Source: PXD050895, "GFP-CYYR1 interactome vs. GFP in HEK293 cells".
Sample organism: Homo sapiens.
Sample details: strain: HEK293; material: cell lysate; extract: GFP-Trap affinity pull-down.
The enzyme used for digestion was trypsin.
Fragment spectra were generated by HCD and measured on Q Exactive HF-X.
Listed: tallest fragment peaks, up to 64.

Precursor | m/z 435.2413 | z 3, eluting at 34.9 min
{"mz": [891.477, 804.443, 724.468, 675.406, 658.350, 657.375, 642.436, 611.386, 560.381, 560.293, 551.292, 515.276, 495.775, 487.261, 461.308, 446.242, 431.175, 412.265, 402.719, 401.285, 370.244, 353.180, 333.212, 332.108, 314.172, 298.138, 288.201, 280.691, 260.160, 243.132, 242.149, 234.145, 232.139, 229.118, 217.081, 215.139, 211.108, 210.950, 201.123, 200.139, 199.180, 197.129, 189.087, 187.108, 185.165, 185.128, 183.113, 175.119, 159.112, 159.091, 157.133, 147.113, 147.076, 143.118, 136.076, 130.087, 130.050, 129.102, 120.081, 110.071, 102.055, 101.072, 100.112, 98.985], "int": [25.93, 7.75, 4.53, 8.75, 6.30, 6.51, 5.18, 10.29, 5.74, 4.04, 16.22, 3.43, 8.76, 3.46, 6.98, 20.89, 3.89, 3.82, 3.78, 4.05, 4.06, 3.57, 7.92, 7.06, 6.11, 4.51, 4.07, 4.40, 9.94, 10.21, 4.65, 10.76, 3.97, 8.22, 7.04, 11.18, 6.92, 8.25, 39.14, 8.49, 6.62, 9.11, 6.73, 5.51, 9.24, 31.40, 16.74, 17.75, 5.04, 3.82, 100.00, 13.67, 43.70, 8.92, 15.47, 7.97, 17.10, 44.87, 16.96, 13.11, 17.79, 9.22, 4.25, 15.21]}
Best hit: ALEVSEDVKVSK
Confidence: secure
Competing matches: nothing close
Modifications: none | Formula: C56H98N14O21 | Calculated mass: 1302.7031 Da | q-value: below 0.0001 | Protein's organism: Homo sapiens
Fragment matches:
147.113	y1
234.145	y2
333.212	y3
461.308	y4
560.381	y5
280.691	y5^2+
675.406	y6
804.443	y7
891.477	y8
446.242	y8^2+
495.775	y9^2+
560.293	y10^2+
185.128	b2
314.172	b3
129.102	y1-H2O
130.087	y1-NH3
487.261	y9-NH3^2+
551.292	y10-H2O^2+
157.133	a2
332.108	internal-SED
431.175	internal-VSED
102.055	Imm-E